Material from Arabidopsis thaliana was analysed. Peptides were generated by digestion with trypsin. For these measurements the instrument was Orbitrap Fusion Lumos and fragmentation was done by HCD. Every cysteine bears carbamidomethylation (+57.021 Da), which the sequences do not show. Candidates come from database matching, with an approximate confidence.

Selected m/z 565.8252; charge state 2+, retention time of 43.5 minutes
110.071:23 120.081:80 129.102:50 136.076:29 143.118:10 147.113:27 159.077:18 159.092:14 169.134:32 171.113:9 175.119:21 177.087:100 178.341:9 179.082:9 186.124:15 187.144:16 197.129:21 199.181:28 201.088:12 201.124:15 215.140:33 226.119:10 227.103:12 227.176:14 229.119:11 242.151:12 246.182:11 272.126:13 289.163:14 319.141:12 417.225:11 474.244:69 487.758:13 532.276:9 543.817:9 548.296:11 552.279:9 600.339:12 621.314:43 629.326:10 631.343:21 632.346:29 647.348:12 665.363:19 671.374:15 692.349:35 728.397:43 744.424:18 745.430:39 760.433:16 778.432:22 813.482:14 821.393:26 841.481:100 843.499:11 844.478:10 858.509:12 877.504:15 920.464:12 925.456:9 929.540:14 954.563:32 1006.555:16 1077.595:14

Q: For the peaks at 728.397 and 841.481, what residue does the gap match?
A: A gap of 113.084 fits leucine or isoleucine (L/I), residue mass 113.084.

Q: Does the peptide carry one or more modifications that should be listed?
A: No.

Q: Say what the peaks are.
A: 177.087 is y2 | 186.124 is b2 | 600.339 is b6 | 671.374 is b7 | 728.397 is b8 | 841.481 is b9 | 954.563 is b10 | 159.077 is y2-H2O | 813.482 is a9 | 242.151 is internal LAG

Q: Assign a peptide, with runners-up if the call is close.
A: GKSDVLAGIITG - 99%
Likely interfering peptide: ILVDHSIVEAFGQGGR/3 at m/z 566.64, with 175.119 is y1 | 227.176 is b2 | 289.163 is y3 | 474.244 is y5 | 621.314 is y6 | 665.363 is b6 | 692.349 is y7 | 821.393 is y8 | 920.464 is y9 | 1006.555 is b9 | 1077.595 is b10